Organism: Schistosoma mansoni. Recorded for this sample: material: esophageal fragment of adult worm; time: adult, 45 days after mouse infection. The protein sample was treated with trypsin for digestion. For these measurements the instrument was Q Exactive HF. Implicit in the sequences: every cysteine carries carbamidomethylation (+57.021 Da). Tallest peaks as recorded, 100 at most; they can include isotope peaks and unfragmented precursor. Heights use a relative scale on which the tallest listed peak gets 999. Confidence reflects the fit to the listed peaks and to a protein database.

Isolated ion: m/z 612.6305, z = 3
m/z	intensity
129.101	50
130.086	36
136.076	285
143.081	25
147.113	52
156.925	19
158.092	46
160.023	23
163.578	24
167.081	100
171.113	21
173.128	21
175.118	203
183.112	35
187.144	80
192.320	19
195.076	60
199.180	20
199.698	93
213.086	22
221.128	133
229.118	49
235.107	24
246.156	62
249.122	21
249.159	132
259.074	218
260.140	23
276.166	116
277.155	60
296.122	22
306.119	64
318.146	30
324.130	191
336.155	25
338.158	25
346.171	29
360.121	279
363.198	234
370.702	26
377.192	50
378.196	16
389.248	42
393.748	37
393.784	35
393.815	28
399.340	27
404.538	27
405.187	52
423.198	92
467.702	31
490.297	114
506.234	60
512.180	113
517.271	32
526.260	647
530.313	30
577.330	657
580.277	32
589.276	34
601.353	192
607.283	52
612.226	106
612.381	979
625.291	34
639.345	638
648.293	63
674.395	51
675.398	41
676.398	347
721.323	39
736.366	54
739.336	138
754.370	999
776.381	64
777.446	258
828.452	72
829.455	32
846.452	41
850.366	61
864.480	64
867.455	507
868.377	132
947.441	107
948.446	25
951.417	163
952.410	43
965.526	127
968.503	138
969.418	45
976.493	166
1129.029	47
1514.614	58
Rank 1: EGHVTTNETLDLYSTR
Estimated probability: 99%
Modifications: none; Theoretical neutral mass: 1834.8697 Da; Precursor error: -0.0 ppm; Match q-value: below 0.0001; Protein match: 26S proteasome regulatory subunit RPN3 (G4LV41); Protein positions: 317-332; Protein's organism: Schistosoma mansoni; Observed mass: 1834.870 Da; Residues the ladder does not order: E1-H3
Matched peaks: 136.08 imm Y | 158.09 y1-NH3 | 175.12 y1 | 229.12 internal LD | 249.16 internal LY-CO | 276.17 y2 | 277.16 internal LY | 306.12 b3-H2O | 324.13 b3 | 346.17 y3-NH3 | 363.20 y3 | 405.19 b4-H2O | 423.20 b4 | 506.23 b5-H2O | 526.26 y4 | 607.28 b6-H2O | 625.29 b6 | 639.35 y5 | 721.32 b7-H2O | 736.37 y6-H2O | 739.34 b7 | 754.37 y6 | 850.37 b8-H2O | 867.46 y7 | 868.38 b8 | 951.42 b9-H2O | 968.50 y8 | 969.42 b9